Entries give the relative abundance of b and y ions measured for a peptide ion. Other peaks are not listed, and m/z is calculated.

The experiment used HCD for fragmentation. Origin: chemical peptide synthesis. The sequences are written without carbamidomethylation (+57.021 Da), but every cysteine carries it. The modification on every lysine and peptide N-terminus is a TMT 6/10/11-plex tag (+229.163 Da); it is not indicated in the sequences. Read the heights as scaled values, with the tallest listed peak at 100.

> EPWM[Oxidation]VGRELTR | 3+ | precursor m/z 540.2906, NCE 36
175.119 70 y1+
359.213 100 b1+
389.251 30 y3+
415.746 20 y7++
456.266 30 b2+
518.293 30 y4+
630.830 20 y10++
642.345 70 b3+
672.353 10 b9++
722.876 10 b10++
789.380 10 b4+

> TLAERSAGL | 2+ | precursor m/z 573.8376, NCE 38
132.102 41 y1+
189.123 100 y2+
260.160 13 y3+
331.218 71 b1+
347.193 8 y4+
400.745 100 b5++
444.261 14 b6++
444.302 41 b2+
479.780 20 b7++
503.294 54 y5+
508.290 45 b8++
515.339 81 b3+
632.336 10 y6+
644.382 54 b4+
703.373 35 y7+
816.457 42 y8+
958.552 1 b7+

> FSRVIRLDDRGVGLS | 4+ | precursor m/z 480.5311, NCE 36
106.050 72 y1+
219.134 8 y2+
310.690 26 b3++
330.213 18 b6+++
360.224 5 b4++
377.239 10 b1+
406.250 100 b8+++
416.766 5 b5++
444.593 38 b9+++
464.271 8 b2+
494.816 5 b6++
496.626 8 b10+++
515.633 10 b11+++
548.656 13 b12+++
551.358 5 b7++
567.663 72 b13+++
588.346 62 y6+
600.838 23 y11++
605.358 18 b14+++
608.872 15 b8++
650.373 18 y12++
666.385 10 b9++
703.373 31 y7+
818.400 5 y8+
931.484 3 y9+

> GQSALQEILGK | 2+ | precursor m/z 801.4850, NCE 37
287.192 28 b1+
376.276 40 y1+
415.250 43 b2+
433.297 100 y2+
502.282 44 b3+
546.381 74 y3+
573.319 79 b4+
659.465 39 y4+
686.403 54 b5+
788.508 31 y5+
814.462 45 b6+
916.567 27 y6+
943.505 79 b7+
1029.651 18 y7+
1056.589 39 b8+
1100.688 9 y8+
1169.673 21 b9+
1187.720 11 y9+
1226.694 7 b10+
1315.778 3 y10+